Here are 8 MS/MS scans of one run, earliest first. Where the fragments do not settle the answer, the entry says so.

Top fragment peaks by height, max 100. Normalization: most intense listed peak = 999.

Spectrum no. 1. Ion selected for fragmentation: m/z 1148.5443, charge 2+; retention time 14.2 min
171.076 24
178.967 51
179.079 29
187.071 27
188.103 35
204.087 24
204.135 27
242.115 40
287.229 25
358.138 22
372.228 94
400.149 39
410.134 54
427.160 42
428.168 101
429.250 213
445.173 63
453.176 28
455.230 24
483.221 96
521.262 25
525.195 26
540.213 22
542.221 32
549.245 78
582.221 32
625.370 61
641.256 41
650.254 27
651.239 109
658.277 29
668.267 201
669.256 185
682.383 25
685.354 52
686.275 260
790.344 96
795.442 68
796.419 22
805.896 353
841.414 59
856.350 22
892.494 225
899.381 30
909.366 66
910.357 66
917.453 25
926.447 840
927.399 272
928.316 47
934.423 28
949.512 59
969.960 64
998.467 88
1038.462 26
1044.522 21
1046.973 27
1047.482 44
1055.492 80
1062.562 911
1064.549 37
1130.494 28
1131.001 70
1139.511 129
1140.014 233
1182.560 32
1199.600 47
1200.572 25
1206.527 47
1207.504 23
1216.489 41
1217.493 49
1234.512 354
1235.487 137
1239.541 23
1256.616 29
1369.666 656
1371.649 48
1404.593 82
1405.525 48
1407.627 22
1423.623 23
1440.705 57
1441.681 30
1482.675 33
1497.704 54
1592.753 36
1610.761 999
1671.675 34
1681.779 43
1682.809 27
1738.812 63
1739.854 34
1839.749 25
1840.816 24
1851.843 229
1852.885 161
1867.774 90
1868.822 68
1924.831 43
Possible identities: {"GENGSP[+15.9949]GAP[+15.9949]GAP[+15.9949]GHP[+15.9949]GPP[+15.9949]GPVGPAGK": "uncertain"}
Neutral mass: 2295.074 Da
Assigned peaks: 171.076 (int. P[+15.9949]G); 187.071 (b2); 204.135 (y2); 242.115 (int. P[+15.9949]GA); 358.138 (b4); 372.228 (y4); 427.160 (b5-H2O); 429.250 (y5); 445.173 (b5); 483.221 (int. P[+15.9949]GAP[+15.9949]GA); 540.213 (b6-H2O); 549.245 (int. P[+15.9949]GAP[+15.9949]GH); 625.370 (y7); 658.277 (a8); 668.267 (b8-H2O); 669.256 (b8-NH3); 682.383 (y8); 685.354 (y15^2); 686.275 (b8); 795.442 (y9); 805.896 (y18^2); 841.414 (y19^2); 856.350 (b10); 892.494 (y10); 909.366 (b11-H2O); 910.357 (b11-NH3); 926.447 (y21^2); 934.423 (b21^2); 949.512 (y11); 969.960 (y22^2); 998.467 (y23^2); 1038.462 (b24-NH3^2); 1046.973 (b24^2); 1047.482 (b24^2 13C); 1055.492 (y24^2); 1062.562 (y12); 1139.511 (prec-H2O^2); 1140.014 (prec-NH3^2); 1199.600 (y13); 1216.489 (b14-H2O); 1217.493 (b14-NH3); 1234.512 (b14); 1256.616 (y14); 1369.666 (y15); 1404.593 (b16); 1440.705 (y16); 1610.761 (y18); 1671.675 (b19); 1924.831 (b22)

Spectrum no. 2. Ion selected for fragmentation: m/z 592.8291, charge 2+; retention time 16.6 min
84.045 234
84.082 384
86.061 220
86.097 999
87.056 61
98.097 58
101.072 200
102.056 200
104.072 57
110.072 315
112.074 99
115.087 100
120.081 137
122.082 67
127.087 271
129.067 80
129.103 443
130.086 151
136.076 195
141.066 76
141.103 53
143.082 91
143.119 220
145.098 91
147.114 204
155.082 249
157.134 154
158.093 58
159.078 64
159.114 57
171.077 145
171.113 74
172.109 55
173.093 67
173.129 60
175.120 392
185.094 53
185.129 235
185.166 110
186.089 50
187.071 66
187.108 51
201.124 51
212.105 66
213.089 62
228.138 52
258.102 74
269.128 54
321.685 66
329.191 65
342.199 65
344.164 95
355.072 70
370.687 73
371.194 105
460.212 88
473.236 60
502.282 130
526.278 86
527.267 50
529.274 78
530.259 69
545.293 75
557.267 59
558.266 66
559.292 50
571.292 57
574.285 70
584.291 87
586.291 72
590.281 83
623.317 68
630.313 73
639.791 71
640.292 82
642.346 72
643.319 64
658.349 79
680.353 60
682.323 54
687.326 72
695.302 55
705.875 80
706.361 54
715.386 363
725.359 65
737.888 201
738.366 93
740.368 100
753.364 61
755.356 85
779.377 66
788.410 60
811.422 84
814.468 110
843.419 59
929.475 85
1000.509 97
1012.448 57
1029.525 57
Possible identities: {"LAADVGK[+27.9949]GAAQR": "probable"}
Cleavages seen: 7 of 11 | Neutral mass: 1183.644 Da
Assigned peaks: 84.045 (Q-NH3 immonium); 86.097 (L/I immonium); 101.072 (Q immonium); 157.134 (a2); 158.093 (y1-NH3); 175.120 (y1); 185.129 (b2); 371.194 (b4); 502.282 (y5); 527.267 (y11-H2O^2); 715.386 (y7); 811.422 (b9); 814.468 (y8); 929.475 (y9); 1000.509 (y10)

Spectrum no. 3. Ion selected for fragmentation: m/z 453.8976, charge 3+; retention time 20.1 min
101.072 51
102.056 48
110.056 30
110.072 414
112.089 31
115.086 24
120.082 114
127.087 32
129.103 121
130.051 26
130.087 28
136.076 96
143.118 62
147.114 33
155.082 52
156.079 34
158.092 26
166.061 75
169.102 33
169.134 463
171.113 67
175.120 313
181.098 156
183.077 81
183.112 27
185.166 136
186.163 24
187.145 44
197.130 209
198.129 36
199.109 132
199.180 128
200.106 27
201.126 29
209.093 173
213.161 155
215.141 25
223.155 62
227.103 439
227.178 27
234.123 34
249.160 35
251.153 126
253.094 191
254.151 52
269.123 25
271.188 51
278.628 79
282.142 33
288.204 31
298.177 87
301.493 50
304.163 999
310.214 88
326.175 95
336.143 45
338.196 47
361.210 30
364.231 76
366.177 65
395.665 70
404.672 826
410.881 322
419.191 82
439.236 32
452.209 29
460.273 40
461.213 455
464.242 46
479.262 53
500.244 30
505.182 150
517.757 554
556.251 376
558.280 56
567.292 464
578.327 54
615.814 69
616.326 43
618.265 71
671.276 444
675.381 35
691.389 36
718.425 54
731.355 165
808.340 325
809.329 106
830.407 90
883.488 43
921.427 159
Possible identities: {"[+27.9949]-TPVLLHDHDER": "probable"}
Cleavages seen: 10 of 10 | Neutral mass: 1358.671 Da
Assigned peaks: 102.056 (a1); 110.072 (H immonium); 112.089 (R-NH3 immonium); 130.051 (b1); 158.092 (y1-NH3); 169.134 (int. PV-CO); 175.120 (y1); 185.166 (int. VL-CO); 197.130 (int. PV); 199.109 (a2); 199.180 (int. LL-CO); 209.093 (b2-H2O); 213.161 (int. VL); 223.155 (int. LH-CO); 227.103 (b2); 227.178 (int. LL); 251.153 (int. LH); 253.094 (int. HD); 278.628 (y4^2); 298.177 (a3); 304.163 (y2); 310.214 (int. PVL); 326.175 (b3); 336.143 (y5^2); 366.177 (int. LHD); 395.665 (y6-H2O^2); 404.672 (y6^2); 410.881 (y10^3); 419.191 (y3); 452.209 (y7-H2O^2); 461.213 (y7^2); 479.262 (int. LLHD); 505.182 (int. HDHD); 517.757 (y8^2); 556.251 (y4); 558.280 (y9-H2O^2); 567.292 (y9^2); 615.814 (y10^2); 671.276 (y5); 675.381 (int. PVLLHD); 808.340 (y6); 921.427 (y7)

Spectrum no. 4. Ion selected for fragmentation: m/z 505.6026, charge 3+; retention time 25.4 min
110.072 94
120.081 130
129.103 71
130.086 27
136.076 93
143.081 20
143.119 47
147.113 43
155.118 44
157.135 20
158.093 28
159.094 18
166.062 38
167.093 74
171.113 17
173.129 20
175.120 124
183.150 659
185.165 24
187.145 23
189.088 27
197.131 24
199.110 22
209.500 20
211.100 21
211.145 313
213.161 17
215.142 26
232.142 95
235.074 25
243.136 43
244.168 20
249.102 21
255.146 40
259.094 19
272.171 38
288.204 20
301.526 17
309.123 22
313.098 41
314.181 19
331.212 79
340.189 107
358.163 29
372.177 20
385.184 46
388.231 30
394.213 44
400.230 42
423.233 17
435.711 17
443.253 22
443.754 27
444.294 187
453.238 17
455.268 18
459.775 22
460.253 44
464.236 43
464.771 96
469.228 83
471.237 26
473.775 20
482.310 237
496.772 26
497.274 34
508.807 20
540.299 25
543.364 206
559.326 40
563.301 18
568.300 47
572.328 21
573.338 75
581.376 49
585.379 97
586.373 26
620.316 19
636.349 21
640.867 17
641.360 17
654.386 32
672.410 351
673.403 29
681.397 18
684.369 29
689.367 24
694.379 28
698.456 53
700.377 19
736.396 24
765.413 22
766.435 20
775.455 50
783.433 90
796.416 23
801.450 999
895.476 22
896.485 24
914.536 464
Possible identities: {"M[+15.9949]SYTLQH[+57.0215]VPIPR": "uncertain"}
Neutral mass: 1513.786 Da
Assigned peaks: 110.072 (H immonium); 136.076 (Y immonium); 158.093 (y1-NH3); 175.120 (y1); 235.074 (b2); 255.146 (y2-NH3); 272.171 (y2); 388.231 (y6^2); 443.754 (y7-NH3^2); 482.310 (y4); 508.807 (y8^2); 559.326 (y9^2); 581.376 (y5); 640.867 (y10^2); 684.369 (y11^2); 775.455 (y6)

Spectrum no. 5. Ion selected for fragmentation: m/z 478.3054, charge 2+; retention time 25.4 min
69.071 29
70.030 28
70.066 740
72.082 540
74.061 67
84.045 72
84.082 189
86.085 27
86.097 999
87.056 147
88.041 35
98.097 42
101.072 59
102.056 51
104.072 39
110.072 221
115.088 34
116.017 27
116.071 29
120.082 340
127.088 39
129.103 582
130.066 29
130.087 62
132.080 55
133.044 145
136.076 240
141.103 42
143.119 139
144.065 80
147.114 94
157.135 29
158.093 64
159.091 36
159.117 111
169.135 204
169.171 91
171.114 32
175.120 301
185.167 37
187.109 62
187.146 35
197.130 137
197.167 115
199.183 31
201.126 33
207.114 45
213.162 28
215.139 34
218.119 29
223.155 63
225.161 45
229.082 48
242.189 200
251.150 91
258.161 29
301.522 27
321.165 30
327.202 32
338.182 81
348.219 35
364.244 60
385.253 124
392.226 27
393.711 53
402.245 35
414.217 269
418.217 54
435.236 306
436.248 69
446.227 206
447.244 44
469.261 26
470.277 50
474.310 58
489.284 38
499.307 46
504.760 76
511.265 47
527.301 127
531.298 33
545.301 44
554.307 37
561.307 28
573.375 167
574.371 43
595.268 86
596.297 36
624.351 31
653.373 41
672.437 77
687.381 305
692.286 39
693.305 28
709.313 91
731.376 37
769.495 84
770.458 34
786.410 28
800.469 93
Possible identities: {"SVPVVTVVR": "favoured"}
Neutral mass: 954.596 Da
Assigned peaks: 70.066 (P immonium); 72.082 (V immonium); 74.061 (T immonium); 158.093 (y1-NH3); 175.120 (y1); 187.109 (b2); 385.253 (y7^2); 474.310 (y4); 573.375 (y5); 672.437 (y6); 769.495 (y7)

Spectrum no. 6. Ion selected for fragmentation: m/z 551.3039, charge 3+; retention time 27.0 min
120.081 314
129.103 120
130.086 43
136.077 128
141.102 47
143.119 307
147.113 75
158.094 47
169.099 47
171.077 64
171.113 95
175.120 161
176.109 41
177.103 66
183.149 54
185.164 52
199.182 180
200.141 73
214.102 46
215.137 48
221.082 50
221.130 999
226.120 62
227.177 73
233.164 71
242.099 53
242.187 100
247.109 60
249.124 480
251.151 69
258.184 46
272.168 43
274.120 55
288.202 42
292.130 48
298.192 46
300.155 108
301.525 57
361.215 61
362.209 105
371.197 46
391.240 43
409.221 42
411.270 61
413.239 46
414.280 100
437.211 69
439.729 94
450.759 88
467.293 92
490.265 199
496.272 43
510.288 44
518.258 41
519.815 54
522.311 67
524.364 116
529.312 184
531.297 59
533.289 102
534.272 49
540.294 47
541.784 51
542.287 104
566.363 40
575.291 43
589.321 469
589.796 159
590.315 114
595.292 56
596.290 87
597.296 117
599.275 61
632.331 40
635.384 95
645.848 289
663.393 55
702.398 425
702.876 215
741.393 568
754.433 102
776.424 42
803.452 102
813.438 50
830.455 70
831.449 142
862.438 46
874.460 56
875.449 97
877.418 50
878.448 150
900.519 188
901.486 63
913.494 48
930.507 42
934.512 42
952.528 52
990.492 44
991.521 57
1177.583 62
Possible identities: {"TFIIGELHPDD[+14.0157]RPK": "outside chance", "TFIIGELHPDDR[+14.0157]PK": "outside chance", "TFIIGELHPDDRPK[+14.0157]": "outside chance"}
Localization is not certain.
Neutral mass: 1650.890 Da
Assigned peaks (best match): 120.081 (F immonium); 129.103 (y1-H2O); 130.086 (y1-NH3); 147.113 (y1); 221.130 (a2); 249.124 (b2); 300.155 (int. IGE); 362.209 (b3); 371.197 (y6^2); 413.239 (int. IIGE); 439.729 (y7^2); 496.272 (y8^2); 529.312 (y4); 645.848 (y11^2); 741.393 (y6); 878.448 (y7)

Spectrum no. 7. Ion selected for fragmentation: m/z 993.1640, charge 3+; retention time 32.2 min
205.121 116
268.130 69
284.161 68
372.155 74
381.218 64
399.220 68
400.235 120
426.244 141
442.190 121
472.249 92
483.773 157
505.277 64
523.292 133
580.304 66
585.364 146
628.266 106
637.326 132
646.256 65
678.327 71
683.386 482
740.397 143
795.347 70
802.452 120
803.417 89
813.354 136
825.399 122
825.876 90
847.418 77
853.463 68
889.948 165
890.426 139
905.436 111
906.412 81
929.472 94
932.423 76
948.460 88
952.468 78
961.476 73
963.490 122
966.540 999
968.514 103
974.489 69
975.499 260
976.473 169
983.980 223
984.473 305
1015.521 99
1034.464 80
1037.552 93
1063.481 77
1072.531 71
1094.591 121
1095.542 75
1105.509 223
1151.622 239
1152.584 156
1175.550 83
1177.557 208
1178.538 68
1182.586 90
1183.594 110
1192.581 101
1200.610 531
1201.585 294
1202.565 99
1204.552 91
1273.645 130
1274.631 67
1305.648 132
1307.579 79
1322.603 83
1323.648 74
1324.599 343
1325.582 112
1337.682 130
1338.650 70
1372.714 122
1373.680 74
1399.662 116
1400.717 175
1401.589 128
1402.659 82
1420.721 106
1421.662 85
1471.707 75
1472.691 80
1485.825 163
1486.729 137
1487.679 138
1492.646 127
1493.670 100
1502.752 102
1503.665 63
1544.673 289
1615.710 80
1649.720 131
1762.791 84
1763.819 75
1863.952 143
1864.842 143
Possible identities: {"K[+14.0157]TFPTVNPSTGEVIC[+57.0215]QVAEGDKEDVDK": "outside chance"}
Neutral mass: 2976.470 Da
Assigned peaks: 637.326 (b12^2); 802.452 (b7); 905.436 (y8); 963.490 (b18-H2O^2); 968.514 (b9-H2O); 1034.464 (y9); 1105.509 (y10); 1204.552 (y11); 1273.645 (b12); 1372.714 (b13); 1492.646 (y13)

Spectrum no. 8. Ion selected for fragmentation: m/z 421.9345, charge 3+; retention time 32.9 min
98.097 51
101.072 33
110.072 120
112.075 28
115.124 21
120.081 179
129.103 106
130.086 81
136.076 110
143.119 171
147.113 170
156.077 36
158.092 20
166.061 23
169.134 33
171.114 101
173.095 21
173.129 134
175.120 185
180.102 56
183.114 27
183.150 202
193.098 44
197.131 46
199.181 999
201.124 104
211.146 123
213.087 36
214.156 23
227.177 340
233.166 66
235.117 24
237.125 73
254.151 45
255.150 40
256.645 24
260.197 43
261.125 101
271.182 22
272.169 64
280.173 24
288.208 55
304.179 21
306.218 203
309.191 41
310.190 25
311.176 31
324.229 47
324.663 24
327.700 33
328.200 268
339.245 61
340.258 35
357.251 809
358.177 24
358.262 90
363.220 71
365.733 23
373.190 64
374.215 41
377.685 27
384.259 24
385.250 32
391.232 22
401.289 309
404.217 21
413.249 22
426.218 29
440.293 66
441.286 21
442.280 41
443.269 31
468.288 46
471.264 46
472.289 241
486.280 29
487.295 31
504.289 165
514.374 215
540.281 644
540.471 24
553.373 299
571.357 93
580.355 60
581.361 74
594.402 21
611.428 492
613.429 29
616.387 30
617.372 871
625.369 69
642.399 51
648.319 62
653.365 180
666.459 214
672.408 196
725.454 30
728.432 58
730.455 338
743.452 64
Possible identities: {"K[+14.0157]ANPDLPILIR": "probable"}
Cleavages seen: 8 of 10 | Neutral mass: 1262.782 Da
Assigned peaks: 115.124 (a1); 158.092 (y1-NH3); 175.120 (y1); 197.131 (b2-NH3); 214.156 (b2); 288.208 (y2); 306.218 (y5^2); 310.190 (b3-H2O); 311.176 (b3-NH3); 324.229 (int. LPI); 328.200 (b3); 384.259 (y3-NH3); 401.289 (y3); 514.374 (y4); 540.281 (b5); 594.402 (y5-NH3); 611.428 (y5); 625.369 (a6); 653.365 (b6)

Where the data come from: Sample: Homo sapiens. The protease used was trypsin. Instrument used: Q Exactive HF. Fragmentation used: HCD.